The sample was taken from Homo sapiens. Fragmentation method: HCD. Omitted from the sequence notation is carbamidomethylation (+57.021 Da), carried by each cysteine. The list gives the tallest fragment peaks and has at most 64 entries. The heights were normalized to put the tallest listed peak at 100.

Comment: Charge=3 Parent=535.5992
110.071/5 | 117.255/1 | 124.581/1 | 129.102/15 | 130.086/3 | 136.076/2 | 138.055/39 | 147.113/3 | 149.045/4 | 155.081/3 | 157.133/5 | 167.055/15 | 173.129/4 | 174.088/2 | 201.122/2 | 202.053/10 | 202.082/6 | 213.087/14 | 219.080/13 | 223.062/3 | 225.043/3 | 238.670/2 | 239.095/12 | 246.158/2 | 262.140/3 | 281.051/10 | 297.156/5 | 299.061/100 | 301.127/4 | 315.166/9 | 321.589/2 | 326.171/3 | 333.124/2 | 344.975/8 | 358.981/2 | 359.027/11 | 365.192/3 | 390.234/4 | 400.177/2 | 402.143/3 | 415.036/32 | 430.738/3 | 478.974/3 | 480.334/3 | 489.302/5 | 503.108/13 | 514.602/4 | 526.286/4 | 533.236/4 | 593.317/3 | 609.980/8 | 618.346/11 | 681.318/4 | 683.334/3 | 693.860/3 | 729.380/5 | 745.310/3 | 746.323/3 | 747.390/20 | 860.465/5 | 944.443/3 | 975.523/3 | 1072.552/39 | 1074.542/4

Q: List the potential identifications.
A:
1. AM(+15.99)NSLPDIEEVKDK: 99%

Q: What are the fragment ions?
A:
129.10	y1-H2O
130.09	y1-NH3
147.11	y1
155.08	b2-CH4SO
219.08	b2
262.14	y2
297.16	internal NSL-H2O
315.17	internal NSL
326.17	internal LPD
333.12	b3
365.19	y6-H2O^2
390.23	y3
402.14	b4-H2O
430.74	y7^2
489.30	y4
533.24	b5
593.32	y10^2
618.35	y5
681.32	b7-CH4SO
693.86	y12^2
729.38	y6-H2O
745.31	b7
747.39	y6
860.47	y7
1072.55	y9

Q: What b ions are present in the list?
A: b2, b3, b5 and b7.

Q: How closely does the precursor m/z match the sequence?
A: The expected m/z is 535.5994, making the error -0.4 ppm.

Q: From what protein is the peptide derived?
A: Interferon regulatory factor 2 (IRF2, P14316), residues 84 to 97.

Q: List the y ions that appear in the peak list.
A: y1, y2, y3, y4, y5, y6, y7, y9, y10 and y12.